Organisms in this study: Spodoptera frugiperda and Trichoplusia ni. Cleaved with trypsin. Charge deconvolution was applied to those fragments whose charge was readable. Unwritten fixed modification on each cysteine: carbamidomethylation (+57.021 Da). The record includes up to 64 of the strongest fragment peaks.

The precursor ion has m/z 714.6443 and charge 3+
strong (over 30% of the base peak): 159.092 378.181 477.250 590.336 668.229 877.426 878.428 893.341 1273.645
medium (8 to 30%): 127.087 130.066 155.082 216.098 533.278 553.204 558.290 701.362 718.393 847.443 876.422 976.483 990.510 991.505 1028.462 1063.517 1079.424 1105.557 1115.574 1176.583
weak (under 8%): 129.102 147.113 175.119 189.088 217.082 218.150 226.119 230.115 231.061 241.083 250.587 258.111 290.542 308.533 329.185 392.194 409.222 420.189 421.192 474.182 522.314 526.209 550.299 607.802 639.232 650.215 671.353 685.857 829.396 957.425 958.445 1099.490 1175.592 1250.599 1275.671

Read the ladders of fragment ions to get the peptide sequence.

The precursor ion at m/z 714.6443 carries charge 3+, so its neutral mass is 2140.911 Da.

y fragments, read from the C-terminus, starting with one water and one proton (19.018):
y1 147.113: +128.095 = K
y2 218.150: +71.037 = A
y3 378.181: +160.031 = C(+57.02)
y4 477.250: +99.069 = V
y5 590.336: +113.086 = L/I
y6 718.393: +128.057 = Q
y7 847.443: +129.050 = E
y8 976.483: +129.040 = E
y9 1063.517: +87.034 = S
Subtracting the last y ion from MH+: 1078.40 = a gap of unknown composition

From the N-terminus, the b series, with one proton (1.007) as its origin:
b2 231.061: +230.054 = maybe D + D
b 553.204: +322.143 = a gap of unknown composition
b 668.229: +115.025 = D
b 893.341: +225.112 = a gap consistent with P + Q
b 1079.424: +186.083 = W

Result: <gap 230.054><gap 322.143>D<gap 225.112>WSEEQLVCAK, incomplete where a mass is shown. Any L could be I.

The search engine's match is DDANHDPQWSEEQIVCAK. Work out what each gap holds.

DD accounts for the 230.054 gap (calc. 230.054).
ANH accounts for the 322.143 gap (calc. 322.139).
PQ accounts for the 225.112 gap (calc. 225.111).
The peptide's calculated mass is 2140.912 Da.

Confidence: 99%
Peak assignments:
- 129.102: y1-H2O
- 147.113: y1
- 159.092: immonium W
- 189.088: int. SE-CO
- 217.082: int. SE
- 218.150: y2
- 226.119: int. PQ
- 230.115: int. EQ-CO
- 231.061: b2
- 258.111: int. EQ
- 378.181: y3
- 474.182: int. SEEQ
- 477.250: y4
- 553.204: b5
- 590.336: y5
- 650.215: b6-H2O
- 668.229: b6
- 701.362: y6-NH3
- 718.393: y6
- 847.443: y7
- 893.341: b8
- 976.483: y8
- 1063.517: y9
- 1079.424: b9